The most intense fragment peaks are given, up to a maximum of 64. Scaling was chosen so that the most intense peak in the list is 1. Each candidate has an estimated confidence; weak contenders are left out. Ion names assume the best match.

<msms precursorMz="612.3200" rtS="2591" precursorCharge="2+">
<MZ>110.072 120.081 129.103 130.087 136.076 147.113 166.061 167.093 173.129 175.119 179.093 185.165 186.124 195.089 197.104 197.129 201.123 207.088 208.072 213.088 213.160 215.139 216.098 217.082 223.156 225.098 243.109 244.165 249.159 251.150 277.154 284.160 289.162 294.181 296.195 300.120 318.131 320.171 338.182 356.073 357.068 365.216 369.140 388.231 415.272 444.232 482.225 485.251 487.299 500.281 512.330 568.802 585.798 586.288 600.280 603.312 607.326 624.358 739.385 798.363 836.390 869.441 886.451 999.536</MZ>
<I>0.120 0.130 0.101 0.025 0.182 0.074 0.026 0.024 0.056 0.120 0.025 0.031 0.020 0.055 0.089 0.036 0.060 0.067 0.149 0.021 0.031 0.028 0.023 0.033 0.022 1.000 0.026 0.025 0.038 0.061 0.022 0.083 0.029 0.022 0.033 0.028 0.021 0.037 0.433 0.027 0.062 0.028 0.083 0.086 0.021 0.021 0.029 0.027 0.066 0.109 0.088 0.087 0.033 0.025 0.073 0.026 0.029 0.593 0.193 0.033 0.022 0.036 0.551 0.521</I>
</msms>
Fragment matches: 110.072 -> imm H | 120.081 -> imm F | 175.119 -> y1 | 197.104 -> a2 | 207.088 -> b2-H2O | 223.156 -> internal HL-CO | 225.098 -> b2 | 251.150 -> internal HL | 289.162 -> y2 | 320.171 -> b3-H2O | 338.182 -> b3 | 388.231 -> y3 | 485.251 -> b4 | 487.299 -> y4 | 568.802 -> y9 2+ | 600.280 -> b5 | 603.312 -> prec-H2O 2+ | 607.326 -> y5-NH3 | 624.358 -> y5 | 739.385 -> y6 | 886.451 -> y7 | 999.536 -> y8
Proposed sequence: SHLFDHVVNR - almost certain
Modifications: none
Formula: C54H82N18O15
Calculated monoisotopic mass: 1222.6207 Da
Intensity explained: 69%
Bonds covered: 9 of 9
Organism: Homo sapiens
Observed mass: 1222.625 Da
Residues the ladder does not order: none

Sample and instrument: The origin of the sample is Homo sapiens. Dissociation method: HCD.